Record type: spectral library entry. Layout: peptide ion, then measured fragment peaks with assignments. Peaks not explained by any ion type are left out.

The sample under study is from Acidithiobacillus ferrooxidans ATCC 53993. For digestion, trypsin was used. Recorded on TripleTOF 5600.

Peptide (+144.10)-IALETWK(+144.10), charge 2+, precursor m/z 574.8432
> (159.094, 8) (W immonium)
> (230.201, 18) (a1)
> (258.197, 22) (b1)
> (291.217, 100) (y1)
> (326.171, 5) (int. LET-H2O)
> (329.231, 23) (b2)
> (344.180, 5) (int. LET)
> (414.320, 16) (a3)
> (442.316, 21) (b3)
> (460.267, 10) (y2-NH3)
> (477.296, 53) (y2)
> (571.354, 19) (b4)
> (578.340, 60) (y3)
> (654.401, 11) (b5-H2O)
> (672.394, 10) (b5)
> (689.372, 19) (y4-H2O)
> (707.382, 32) (y4)
> (820.469, 29) (y5)
> (873.493, 8) (y6-H2O)
> (891.497, 64) (y6)
Estimated confidence: secure